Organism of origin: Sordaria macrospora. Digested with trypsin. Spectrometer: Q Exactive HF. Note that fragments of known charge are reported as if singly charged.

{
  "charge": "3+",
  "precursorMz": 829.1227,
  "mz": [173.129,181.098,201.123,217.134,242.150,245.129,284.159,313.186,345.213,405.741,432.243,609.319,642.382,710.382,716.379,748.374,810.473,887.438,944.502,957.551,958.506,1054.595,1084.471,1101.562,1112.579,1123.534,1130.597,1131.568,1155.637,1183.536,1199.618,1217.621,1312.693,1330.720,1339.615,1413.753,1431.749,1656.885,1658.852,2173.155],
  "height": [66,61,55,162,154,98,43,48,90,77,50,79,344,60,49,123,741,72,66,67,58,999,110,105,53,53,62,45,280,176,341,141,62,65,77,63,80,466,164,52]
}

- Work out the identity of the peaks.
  {"173.13": "internal-SI-CO", "201.12": "internal-SI", "217.13": "internal-PF-CO", "242.15": "b3", "245.13": "internal-PF", "284.16": "internal-PVS", "313.19": "b4", "345.21": "y3", "405.74": "y8++", "432.24": "y4", "609.32": "b14++", "642.38": "y6", "716.38": "b16++", "748.37": "b9", "810.47": "y8", "944.50": "b11", "957.55": "y9", "1054.60": "y10", "1112.58": "b13-H2O", "1130.60": "b13", "1155.64": "y11", "1199.62": "b14-H2O", "1217.62": "b14", "1312.69": "b15-H2O", "1330.72": "b15", "1413.75": "b16-H2O", "1431.75": "b16", "2173.16": "y22"}

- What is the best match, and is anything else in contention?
  AGLAGGPSHPVSVSITPFPAPLSPTK
Confidence: very strong, 99%

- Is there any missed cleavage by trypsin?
  Missed cleavages: none.